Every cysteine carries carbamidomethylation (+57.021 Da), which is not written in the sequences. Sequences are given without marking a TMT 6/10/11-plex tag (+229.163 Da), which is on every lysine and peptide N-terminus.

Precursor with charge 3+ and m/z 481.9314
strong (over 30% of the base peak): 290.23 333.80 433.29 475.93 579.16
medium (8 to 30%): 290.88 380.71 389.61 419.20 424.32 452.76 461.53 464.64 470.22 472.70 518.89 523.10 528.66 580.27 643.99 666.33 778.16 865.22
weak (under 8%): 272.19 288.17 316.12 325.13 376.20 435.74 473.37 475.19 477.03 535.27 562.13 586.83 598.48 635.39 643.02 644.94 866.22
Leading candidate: ANFSESPPLPR
How sure: 0.90
Mods: only the fixed ones; Chemical formula: C62[13C]4H103N16[15N]O19; Calculated monoisotopic mass: 1442.7721 Da; Precursor mass error: +0.2 ppm; Explained intensity: 68%; Cleavages seen: 5 of 10; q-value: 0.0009; Source protein: Proline rich 36 (Prr36, E9PV26); Position in protein: 514-524; Precursor neutral mass: 1442.772 Da
Assigned peaks:
475.93	precursor-H2O+++
290.23	y5++
433.29	b6++
579.16	y5
333.80	y6++
865.22	b6
380.71	b5-H2O++
778.16	b5
666.33	y6
580.27	y5 M+1
472.70	b7-H2O++
424.32	b6-H2O++
635.39	b10++
272.19	y2
866.22	b6 M+1
562.13	b3
586.83	b9++

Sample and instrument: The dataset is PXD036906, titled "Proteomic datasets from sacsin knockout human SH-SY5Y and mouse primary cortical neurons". The analysed material came from Mus musculus. For digestion, trypsin was used. The method of fragmentation was CID. Expect fragment mass errors of up to 0.5 m/z.